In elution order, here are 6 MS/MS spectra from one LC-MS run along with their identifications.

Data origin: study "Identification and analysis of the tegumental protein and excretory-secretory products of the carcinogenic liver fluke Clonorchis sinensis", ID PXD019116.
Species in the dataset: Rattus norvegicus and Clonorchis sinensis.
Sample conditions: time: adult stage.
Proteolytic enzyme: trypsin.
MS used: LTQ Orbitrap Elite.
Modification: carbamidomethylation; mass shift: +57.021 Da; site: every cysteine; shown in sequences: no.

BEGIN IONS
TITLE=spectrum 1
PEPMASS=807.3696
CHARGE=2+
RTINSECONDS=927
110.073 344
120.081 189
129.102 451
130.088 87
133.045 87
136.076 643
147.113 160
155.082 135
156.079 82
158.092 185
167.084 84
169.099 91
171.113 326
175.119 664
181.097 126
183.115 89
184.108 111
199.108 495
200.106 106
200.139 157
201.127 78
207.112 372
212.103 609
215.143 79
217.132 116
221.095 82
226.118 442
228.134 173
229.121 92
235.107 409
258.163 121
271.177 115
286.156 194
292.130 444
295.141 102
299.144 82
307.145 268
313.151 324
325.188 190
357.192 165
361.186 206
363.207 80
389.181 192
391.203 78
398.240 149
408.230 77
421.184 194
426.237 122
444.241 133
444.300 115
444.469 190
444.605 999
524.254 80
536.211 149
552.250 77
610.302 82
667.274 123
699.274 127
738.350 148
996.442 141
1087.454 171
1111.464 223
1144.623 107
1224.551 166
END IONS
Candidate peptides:
1. TPNLTPGAYYDNCK, high
Calculated mass: 1612.7192 Da
Precursor mass error: +3.4 ppm
Matched intensity: 41%
Bonds covered: 9 of 13
Observed mass: 1612.725 Da
Peptide ends: one end was not made by the enzyme
Residues the ladder does not order: T1-P2, P6-Y9
Peak annotations: 147.113 = y1; 307.145 = y2; 421.184 = y3; 536.211 = y4; 699.274 = y5; 1087.454 = y9; 199.108 = b2; 313.151 = b3; 426.237 = b4; 129.102 = y1-H2O; 130.088 = y1-NH3; 181.097 = b2-H2O; 295.141 = b3-H2O; 408.230 = b4-H2O; 171.113 = a2; 398.240 = a4; 226.118 = internal PGA; 292.130 = internal GAY; 325.188 = internal PNL; 389.181 = internal PGAY; 667.274 = internal PGAYYD; 133.045 = imm C(cam); 136.076 = imm Y

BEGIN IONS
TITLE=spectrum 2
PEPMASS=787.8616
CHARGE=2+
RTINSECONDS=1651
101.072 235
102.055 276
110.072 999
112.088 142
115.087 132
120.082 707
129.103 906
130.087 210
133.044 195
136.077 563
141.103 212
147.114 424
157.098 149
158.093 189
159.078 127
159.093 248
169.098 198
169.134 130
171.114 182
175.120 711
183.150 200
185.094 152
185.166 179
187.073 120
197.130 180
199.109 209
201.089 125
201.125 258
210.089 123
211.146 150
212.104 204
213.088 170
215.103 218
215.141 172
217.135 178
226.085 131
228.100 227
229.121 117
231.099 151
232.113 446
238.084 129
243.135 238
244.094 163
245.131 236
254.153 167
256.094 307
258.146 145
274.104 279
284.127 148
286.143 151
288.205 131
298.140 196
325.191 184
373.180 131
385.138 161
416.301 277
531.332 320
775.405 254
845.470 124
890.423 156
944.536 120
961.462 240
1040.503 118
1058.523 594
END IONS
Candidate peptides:
1. DGTENPADEDDRIK, high
Calculated mass: 1573.6856 Da
Precursor mass error: +14.6 ppm
Matched intensity: 31%
Bonds covered: 8 of 13
Source protein: Dye-decolorizing peroxidase YfeX (CSKR_106515, A0A419PJB7)
Species: Clonorchis sinensis
Observed mass: 1573.709 Da
Peptide ends: one end was not made by the enzyme
Residues the ladder does not order: D1-T3, E4-N5, E9-D10, R12-I13
Peak annotations: 147.114 = y1; 416.301 = y3; 531.332 = y4; 775.405 = y6; 890.423 = y7; 961.462 = y8; 1058.523 = y9; 274.104 = b3; 129.103 = y1-H2O; 130.087 = y1-NH3; 1040.503 = y9-H2O; 256.094 = b3-H2O; 385.138 = b4-H2O; 284.127 = internal PAD; 102.055 = imm E; 112.088 = imm R-NH3

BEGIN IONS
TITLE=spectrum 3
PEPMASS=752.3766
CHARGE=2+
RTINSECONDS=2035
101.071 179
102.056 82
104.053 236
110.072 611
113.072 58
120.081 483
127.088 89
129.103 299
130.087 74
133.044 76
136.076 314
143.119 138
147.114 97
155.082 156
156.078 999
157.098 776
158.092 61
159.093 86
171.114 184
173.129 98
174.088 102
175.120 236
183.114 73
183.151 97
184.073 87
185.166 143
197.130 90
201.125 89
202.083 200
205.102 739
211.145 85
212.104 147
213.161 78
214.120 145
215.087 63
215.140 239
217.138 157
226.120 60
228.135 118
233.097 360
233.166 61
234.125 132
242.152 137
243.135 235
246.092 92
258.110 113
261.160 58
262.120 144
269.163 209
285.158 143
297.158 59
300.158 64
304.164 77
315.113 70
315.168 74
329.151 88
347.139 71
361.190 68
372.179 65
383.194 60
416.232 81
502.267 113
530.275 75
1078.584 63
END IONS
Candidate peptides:
1. TMNSLQEAVNFIH, high
Calculated mass: 1502.7188 Da
Precursor mass error: +13.2 ppm
Matched intensity: 43%
Bonds covered: 6 of 12
Source protein: Uncharacterized protein (CSKR_101911, A0A3R7G318)
Species: Clonorchis sinensis
Observed mass: 1502.739 Da
Peptide ends: one end was not made by the enzyme
Residues the ladder does not order: T1-M2, S4-V9
Peak annotations: 156.078 = y1; 269.163 = y2; 416.232 = y3; 530.275 = y4; 233.097 = b2; 347.139 = b3; 215.087 = b2-H2O; 205.102 = a2; 285.158 = internal AVN; 297.158 = internal NSL-H2O; 300.158 = internal EAV; 315.168 = internal NSL; 361.190 = internal VNF; 101.071 = imm Q; 102.056 = imm E; 104.053 = imm M; 110.072 = imm H; 120.081 = imm F

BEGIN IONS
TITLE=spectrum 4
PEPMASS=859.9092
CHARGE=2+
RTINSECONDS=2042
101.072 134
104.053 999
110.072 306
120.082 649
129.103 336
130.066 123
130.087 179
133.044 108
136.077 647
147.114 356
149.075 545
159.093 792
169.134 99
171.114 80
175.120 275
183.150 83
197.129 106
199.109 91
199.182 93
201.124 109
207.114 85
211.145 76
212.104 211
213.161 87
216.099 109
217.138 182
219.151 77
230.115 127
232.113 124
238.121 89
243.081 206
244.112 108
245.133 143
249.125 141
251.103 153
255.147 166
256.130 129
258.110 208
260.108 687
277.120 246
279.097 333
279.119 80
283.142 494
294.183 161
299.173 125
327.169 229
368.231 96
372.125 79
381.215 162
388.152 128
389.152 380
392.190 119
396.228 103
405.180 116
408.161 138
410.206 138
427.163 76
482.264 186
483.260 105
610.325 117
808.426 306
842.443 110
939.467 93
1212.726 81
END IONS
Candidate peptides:
1. MQEFMIMPTGATSFK, high
Calculated mass: 1717.7878 Da
Precursor mass error: +9.3 ppm
Matched intensity: 46%
Bonds covered: 9 of 14
Source protein: Enolase (CSKR_100503, A0A8T1M165)
Species: Clonorchis sinensis
Observed mass: 1717.804 Da
Peptide ends: one end was not made by the enzyme
Residues the ladder does not order: M1-Q2, F4-I6, P8-T9, G10-A11
Peak annotations: 147.114 = y1; 294.183 = y2; 381.215 = y3; 482.264 = y4; 610.325 = y6; 808.426 = y8; 939.467 = y9; 260.108 = b2; 389.152 = b3; 129.103 = y1-H2O; 130.087 = y1-NH3; 243.081 = b2-NH3; 372.125 = b3-NH3; 232.113 = a2; 212.104 = internal TGA-H2O; 230.115 = internal TGA; 238.121 = internal PTG-H2O; 256.130 = internal PTG; 327.169 = internal PTGA; 405.180 = internal QEF; 408.161 = internal EFM; 101.072 = imm Q; 104.053 = imm M; 120.082 = imm F

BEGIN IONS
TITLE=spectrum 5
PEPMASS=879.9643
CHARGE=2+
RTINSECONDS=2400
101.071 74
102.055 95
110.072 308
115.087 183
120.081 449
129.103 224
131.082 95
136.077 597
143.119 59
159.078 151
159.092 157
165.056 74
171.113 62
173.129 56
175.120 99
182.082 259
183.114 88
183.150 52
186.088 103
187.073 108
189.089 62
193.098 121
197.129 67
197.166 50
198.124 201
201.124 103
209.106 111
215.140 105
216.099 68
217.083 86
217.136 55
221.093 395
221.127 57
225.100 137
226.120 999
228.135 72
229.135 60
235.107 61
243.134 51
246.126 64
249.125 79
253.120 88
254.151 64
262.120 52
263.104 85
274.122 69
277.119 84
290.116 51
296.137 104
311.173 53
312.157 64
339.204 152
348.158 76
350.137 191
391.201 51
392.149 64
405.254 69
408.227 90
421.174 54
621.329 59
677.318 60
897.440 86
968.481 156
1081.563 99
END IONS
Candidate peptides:
1. KYLTDFEALPQISAY, fairly high
Calculated mass: 1757.8876 Da
Precursor mass error: +15.0 ppm
Matched intensity: 29%
Bonds covered: 7 of 14
Observed mass: 1757.914 Da
Peptide ends: one end was not made by the enzyme
Residues the ladder does not order: K1-L3, T4-D5, F6-E7, P10-S13
Peak annotations: 182.082 = y1; 253.120 = y2; 405.254 = b3; 621.329 = b5; 897.440 = b7; 968.481 = b8; 1081.563 = b9; 235.107 = y2-H2O; 339.204 = internal LPQ; 348.158 = internal FEA; 392.149 = internal DFE; 101.071 = imm Q; 102.055 = imm E; 120.081 = imm F; 136.077 = imm Y

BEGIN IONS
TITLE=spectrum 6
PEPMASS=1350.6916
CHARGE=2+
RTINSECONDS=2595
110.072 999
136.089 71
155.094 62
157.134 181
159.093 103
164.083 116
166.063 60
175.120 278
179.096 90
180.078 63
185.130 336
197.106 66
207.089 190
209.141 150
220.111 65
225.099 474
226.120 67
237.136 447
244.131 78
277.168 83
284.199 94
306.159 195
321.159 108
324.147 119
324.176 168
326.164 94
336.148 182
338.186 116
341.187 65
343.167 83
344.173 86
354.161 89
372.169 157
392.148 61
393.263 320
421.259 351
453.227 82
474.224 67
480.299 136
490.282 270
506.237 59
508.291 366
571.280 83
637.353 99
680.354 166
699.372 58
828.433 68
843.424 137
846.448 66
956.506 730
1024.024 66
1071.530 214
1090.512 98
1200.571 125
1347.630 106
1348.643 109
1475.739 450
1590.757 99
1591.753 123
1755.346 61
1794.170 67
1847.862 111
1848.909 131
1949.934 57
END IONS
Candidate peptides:
1. AIVHSFPTGSIDKFEDIYGWVYR, high
Calculated mass: 2699.3384 Da
Precursor mass error: +11.2 ppm
Matched intensity: 74%
Bonds covered: 14 of 22
Observed mass: 2699.369 Da
Peptide ends: one end was not made by the enzyme
Residues the ladder does not order: A1-I2, F6-I11, G19-V21
Peak annotations: 175.120 = y1; 338.186 = y2; 680.354 = y5; 843.424 = y6; 956.506 = y7; 1071.530 = y8; 1200.571 = y9; 1347.630 = y10; 1475.739 = y11; 1590.757 = y12; 185.130 = b2; 284.199 = b3; 421.259 = b4; 508.291 = b5; 321.159 = y2-NH3; 490.282 = b5-H2O; 637.353 = b6-H2O; 157.134 = a2; 393.263 = a4; 480.299 = a5; 197.106 = internal HS-CO; 207.089 = internal HS-H2O; 209.141 = internal VH-CO; 225.099 = internal HS; 237.136 = internal VH; 244.131 = internal DK; 354.161 = internal HSF-H2O; 372.169 = internal HSF; 392.148 = internal FED; 110.072 = imm H; 159.093 = imm W; 1348.643 = y10+i; 1591.753 = y12+i